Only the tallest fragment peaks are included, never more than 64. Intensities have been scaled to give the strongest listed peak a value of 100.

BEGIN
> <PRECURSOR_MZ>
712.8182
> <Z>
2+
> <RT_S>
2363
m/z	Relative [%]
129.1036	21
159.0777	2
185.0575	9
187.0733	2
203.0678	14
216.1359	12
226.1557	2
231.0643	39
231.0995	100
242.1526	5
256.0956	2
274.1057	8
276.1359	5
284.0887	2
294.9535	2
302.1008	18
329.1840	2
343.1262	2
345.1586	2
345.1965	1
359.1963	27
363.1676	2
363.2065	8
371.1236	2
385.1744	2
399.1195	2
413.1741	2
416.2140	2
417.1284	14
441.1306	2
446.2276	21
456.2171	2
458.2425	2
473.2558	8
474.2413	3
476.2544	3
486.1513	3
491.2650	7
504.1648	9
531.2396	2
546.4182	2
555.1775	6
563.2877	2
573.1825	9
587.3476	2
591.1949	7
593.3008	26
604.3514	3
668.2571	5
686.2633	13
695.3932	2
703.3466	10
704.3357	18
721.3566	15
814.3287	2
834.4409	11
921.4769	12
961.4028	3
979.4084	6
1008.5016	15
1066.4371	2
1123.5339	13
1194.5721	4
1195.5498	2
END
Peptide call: DDADSSIQFSKPD
Confidence in the match: 0.99
PTMs: none | Calculated monoisotopic mass: 1423.6103 Da | Precursor error: +8.1 ppm | Matched intensity: 86% | Cleavages seen: 10 of 12 | Species: Homo sapiens
Identified fragments: 231.0995 -> y2 | 359.1963 -> y3 | 446.2276 -> y4 | 593.3008 -> y5 | 721.3566 -> y6 | 834.4409 -> y7 | 921.4769 -> y8 | 1008.5016 -> y9 | 1123.5339 -> y10 | 1194.5721 -> y11 | 231.0643 -> b2 | 302.1008 -> b3 | 417.1284 -> b4 | 504.1648 -> b5 | 591.1949 -> b6 | 979.4084 -> b9 | 1066.4371 -> b10 | 703.3466 -> y6-H2O | 704.3357 -> y6-NH3 | 284.0887 -> b3-H2O | 399.1195 -> b4-H2O | 486.1513 -> b5-H2O | 573.1825 -> b6-H2O | 686.2633 -> b7-H2O | 814.3287 -> b8-H2O | 961.4028 -> b9-H2O | 203.0678 -> a2 | 274.1057 -> a3 | 159.0777 -> internal DA-CO | 187.0733 -> internal DA | 216.1359 -> internal SK | 226.1557 -> internal KP | 242.1526 -> internal IQ | 276.1359 -> internal QF | 329.1840 -> internal SIQ | 345.1586 -> internal QFS-H2O | 345.1965 -> internal FSK-H2O | 363.1676 -> internal QFS | 363.2065 -> internal FSK | 416.2140 -> internal SSIQ | 476.2544 -> internal SIQF | 491.2650 -> internal QFSK

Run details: The sample comes from Homo sapiens. The spectra were recorded with HCD fragmentation.